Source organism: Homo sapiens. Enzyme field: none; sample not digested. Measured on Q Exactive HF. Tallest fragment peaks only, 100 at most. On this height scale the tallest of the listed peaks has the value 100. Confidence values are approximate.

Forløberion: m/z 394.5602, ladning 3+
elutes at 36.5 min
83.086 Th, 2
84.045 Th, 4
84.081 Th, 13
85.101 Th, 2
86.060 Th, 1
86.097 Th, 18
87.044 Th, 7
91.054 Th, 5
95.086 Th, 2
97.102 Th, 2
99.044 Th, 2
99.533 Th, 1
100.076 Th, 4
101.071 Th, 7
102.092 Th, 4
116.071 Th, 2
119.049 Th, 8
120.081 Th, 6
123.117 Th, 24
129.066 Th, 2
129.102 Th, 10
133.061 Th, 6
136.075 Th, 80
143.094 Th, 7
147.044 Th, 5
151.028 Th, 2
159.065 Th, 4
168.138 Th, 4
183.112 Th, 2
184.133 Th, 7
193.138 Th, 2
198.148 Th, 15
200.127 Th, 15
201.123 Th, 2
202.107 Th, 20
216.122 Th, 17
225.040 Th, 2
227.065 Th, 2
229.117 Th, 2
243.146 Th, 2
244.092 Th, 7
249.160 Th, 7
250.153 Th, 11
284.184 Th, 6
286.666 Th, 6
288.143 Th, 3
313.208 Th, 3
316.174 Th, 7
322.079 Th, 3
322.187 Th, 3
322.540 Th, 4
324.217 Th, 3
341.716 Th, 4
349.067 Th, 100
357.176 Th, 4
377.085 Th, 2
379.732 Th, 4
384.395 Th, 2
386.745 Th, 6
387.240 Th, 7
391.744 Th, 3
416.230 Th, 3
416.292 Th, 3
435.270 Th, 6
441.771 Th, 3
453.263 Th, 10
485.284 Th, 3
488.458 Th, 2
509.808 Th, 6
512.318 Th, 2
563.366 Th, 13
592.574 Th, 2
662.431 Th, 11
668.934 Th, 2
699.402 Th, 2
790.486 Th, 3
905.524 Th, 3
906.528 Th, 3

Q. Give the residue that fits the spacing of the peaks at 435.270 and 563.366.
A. A difference of 128.096 is observed; it matches lysine (K), residue mass 128.095.

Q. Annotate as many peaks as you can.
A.
322.187: y2
435.270: y3
563.366: y4
662.431: y5
790.486: y6
905.524: y7
453.263: y7^2+
509.808: y8^2+
387.240: y6-NH3^2+
249.160: a2
357.176: int. LDQ
84.045: immonium Q-NH3
84.081: immonium K-NH3
86.097: immonium L/I
101.071: immonium Q
120.081: immonium F
136.075: immonium Y
906.528: y7 isotope

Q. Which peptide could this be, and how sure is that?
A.
1) YLDQVKIRF	0.99